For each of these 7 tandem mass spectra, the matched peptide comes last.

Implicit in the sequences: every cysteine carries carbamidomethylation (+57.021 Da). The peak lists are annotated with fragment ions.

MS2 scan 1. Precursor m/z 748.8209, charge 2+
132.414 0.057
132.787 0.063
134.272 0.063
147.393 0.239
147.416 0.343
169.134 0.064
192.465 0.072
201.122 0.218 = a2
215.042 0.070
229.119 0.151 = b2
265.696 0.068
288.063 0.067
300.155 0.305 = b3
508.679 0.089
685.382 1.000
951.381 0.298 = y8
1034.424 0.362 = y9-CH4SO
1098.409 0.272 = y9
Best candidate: VEAVM(ox)ENADMSER
Certainty: 0.90
Also possible: none found

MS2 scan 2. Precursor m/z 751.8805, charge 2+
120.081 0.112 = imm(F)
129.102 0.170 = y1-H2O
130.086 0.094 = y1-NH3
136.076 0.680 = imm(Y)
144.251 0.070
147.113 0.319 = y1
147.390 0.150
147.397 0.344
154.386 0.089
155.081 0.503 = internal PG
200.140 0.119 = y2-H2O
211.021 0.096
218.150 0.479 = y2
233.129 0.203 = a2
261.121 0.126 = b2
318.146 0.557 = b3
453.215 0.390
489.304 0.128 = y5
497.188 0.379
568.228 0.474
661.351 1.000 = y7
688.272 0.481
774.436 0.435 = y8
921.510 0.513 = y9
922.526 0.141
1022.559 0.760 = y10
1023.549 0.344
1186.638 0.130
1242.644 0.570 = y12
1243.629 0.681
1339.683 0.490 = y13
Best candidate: YPGYTFLGDASIAK
Certainty: 0.99
Also possible: none found

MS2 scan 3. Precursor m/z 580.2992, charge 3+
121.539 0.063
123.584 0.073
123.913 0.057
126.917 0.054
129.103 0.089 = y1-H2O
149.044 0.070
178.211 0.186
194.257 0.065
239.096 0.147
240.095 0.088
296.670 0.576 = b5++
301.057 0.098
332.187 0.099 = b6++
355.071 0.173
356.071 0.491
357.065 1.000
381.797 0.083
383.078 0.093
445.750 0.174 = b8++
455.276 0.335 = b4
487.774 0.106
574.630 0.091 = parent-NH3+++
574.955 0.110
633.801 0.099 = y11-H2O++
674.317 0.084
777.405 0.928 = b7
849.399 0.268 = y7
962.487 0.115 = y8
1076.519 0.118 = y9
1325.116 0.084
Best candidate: RNAIHANLTEEQSQK
Certainty: 0.90
Also possible: none found

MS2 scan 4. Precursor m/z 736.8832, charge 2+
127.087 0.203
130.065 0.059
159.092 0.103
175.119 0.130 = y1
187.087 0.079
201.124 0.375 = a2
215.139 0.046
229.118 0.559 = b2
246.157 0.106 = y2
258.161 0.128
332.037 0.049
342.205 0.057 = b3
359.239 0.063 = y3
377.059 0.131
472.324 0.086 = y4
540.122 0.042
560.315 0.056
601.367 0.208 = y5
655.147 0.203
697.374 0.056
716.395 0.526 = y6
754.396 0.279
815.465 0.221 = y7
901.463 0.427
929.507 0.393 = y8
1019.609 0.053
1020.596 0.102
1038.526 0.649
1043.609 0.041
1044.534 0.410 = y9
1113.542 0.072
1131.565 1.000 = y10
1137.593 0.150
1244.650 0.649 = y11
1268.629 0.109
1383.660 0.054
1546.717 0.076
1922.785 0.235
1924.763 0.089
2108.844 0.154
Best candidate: VELSDNVDELIAR
Certainty: 0.99
Also possible: none found

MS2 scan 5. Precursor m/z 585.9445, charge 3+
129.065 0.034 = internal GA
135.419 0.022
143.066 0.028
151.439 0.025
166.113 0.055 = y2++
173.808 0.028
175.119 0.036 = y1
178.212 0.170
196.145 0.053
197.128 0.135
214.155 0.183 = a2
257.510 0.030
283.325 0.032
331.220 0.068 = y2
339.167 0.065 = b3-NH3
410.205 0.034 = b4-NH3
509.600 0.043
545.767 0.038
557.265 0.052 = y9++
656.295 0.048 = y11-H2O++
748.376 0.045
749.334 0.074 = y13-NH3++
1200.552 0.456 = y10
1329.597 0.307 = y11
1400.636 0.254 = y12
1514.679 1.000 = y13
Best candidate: QINAESGAHCELDRR
Certainty: 0.99
Also possible: none found

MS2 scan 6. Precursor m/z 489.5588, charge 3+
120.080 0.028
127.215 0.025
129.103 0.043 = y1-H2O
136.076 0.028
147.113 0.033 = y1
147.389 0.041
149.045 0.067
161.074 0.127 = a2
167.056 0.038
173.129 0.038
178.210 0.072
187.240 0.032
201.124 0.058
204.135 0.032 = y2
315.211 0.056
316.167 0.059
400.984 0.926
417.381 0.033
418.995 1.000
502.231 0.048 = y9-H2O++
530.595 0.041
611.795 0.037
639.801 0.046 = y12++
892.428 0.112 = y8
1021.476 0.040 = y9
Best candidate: GMGSLEAMENKDGK
Certainty: 0.90
Also possible: none found

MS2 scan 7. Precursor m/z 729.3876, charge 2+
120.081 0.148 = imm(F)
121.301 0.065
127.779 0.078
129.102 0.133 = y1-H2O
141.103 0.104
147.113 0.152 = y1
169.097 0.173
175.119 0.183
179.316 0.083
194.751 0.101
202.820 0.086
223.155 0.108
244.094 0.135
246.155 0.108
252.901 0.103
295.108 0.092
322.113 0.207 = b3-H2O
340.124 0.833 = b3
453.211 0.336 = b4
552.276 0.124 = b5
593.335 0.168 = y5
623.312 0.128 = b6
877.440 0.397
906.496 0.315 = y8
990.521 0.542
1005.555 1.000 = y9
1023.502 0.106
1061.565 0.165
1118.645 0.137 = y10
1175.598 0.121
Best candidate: DSHIVALEGEFIK
Certainty: 0.99
Also possible: none found

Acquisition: Organisms in this study: Spodoptera frugiperda and Trichoplusia ni. The proteins underwent trypsin digestion. Peaks come from MaxQuant's processed lists, in which most multiply charged fragments are given as 1+.